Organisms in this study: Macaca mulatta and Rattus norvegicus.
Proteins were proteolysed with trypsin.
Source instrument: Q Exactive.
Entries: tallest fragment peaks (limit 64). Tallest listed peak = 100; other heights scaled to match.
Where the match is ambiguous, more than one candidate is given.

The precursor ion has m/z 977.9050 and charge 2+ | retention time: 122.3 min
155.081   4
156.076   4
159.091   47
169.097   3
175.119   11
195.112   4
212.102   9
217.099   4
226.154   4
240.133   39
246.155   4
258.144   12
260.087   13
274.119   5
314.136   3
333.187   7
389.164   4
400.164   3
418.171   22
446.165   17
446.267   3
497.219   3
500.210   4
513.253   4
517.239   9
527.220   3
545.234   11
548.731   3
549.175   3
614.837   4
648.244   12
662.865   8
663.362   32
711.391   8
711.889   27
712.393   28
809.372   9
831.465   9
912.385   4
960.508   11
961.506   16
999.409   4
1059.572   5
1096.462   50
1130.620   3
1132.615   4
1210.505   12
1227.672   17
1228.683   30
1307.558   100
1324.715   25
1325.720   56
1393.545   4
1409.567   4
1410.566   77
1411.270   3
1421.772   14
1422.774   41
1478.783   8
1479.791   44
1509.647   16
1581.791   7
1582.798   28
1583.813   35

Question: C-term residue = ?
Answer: Residue: arginine (R).

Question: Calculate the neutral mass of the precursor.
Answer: 1953.795 Da = 2 × (m/z − 1.00728).

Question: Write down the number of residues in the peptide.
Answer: 18 residues in total.

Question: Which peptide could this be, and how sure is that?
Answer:
  SGDWVCPNPSCGNMNFAR (firm, 99%)

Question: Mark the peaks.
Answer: y1 +R at 175.12, y2 +A at 246.16, y7 at 809.37, y8 +C at 912.39, y9 +S at 999.41, y9++ at 500.21, y10 +P at 1096.46, y10++ at 548.73, y11 +N at 1210.51, y12 +P at 1307.56, y13 +C at 1410.57, y14 +V at 1509.65, b3 +SGD at 260.09, b4 +W at 446.17, b5 +V at 545.23, b6 +C at 648.24, y13-NH3 at 1393.55, b5-H2O at 527.22, a4 at 418.17, a5 at 517.24, int(WVC) at 389.16, immonium W at 159.09